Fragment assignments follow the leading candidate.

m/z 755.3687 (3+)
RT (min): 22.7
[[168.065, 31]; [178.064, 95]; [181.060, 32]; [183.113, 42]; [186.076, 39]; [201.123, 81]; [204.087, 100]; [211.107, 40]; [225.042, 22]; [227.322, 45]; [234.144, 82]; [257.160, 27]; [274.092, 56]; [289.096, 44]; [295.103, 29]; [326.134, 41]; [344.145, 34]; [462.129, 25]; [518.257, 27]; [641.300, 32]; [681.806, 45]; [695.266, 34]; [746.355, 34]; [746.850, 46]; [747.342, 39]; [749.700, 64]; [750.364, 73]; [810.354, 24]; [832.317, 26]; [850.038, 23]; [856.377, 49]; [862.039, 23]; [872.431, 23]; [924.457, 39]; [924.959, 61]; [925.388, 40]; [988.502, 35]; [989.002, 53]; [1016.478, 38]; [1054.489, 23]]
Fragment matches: 234.144 = y2; 695.266 = y6; 832.317 = y7; 924.457 = y17 2+; 988.502 = y18 2+; 289.096 = b2; 924.959 = y17 2+ isotope; 989.002 = y18 2+ isotope
Ranking:
* C[Carbamidomethyl]QKGFVLRGSSVIHC[Carbamidomethyl]DADSK	fairly confident
Monoisotopic mass: 2263.0838 Da; Error: +0.2 ppm; Matched intensity: 22%; Bond coverage: 5 of 19; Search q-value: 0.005; Stretches of unproven order: C1-Q2, G4-I13, C15-D18, S19-K20

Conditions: Sample details: material: plasma. For digestion, trypsin was used. The fragments were produced by HCD.